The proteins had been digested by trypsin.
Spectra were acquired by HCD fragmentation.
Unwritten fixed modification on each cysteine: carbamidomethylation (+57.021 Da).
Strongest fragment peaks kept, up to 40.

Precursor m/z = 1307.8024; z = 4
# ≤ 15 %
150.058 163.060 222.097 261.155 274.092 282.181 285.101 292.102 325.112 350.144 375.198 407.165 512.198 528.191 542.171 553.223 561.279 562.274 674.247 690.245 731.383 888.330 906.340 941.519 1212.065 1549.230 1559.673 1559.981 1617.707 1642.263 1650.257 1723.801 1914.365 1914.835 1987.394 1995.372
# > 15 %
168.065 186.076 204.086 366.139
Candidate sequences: no confident match
Measured neutral mass: 5227.180 Da